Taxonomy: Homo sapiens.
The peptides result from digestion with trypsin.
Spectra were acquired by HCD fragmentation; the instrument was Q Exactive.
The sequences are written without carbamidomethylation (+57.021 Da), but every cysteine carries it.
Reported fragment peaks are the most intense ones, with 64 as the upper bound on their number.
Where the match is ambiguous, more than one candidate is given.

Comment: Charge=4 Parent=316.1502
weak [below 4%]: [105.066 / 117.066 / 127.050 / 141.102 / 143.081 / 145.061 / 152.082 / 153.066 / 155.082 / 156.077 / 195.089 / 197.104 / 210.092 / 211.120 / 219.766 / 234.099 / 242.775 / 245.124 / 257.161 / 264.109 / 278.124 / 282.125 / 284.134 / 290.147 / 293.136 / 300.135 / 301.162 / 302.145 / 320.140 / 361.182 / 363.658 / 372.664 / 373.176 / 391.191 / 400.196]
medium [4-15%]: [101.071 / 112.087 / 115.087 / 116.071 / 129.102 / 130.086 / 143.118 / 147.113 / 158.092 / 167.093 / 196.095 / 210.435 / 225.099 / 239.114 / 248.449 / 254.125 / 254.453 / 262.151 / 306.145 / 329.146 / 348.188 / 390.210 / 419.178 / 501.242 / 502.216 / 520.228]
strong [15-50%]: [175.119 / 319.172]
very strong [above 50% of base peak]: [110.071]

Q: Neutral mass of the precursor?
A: 1260.572 Da = 4 × (m/z − 1.00728).

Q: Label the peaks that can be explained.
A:
ion	m/z
y1 +R	175.119
y2 +S	262.151
y3 +G	319.172
y4 +A	390.210
b2 +HS	225.099
b4 +GH	419.178
b4++	210.092
b5 +T	520.228
b6++ +H	329.146
b6+++	219.766
b7++ +S	372.664
y1-NH3	158.092
y2-NH3	245.124
y3-H2O	301.162
y3-NH3	302.145
y5-NH3	501.242
b3-H2O	264.109
b5-H2O	502.216
b6-H2O++	320.140
b7-H2O++	363.658
a2	197.104
a3	254.125
internal SG-CO	117.066
internal SG-H2O	127.050
internal SG	145.061
internal GH-CO	167.093
internal GH	195.089
internal HT-CO	211.120
internal HT	239.114
imm. Q	101.071
imm. H	110.071
imm. R-NH3	112.087

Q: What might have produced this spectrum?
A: HSGHTHSQAGSR (prob. 99%)

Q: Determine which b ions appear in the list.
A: b2, b4, b5, b6 and b7.

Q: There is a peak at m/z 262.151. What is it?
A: The annotation at m/z 262.151 is y2, which stands for the last 2 residues (SR), charge 1+.

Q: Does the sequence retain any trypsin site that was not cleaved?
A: It has none.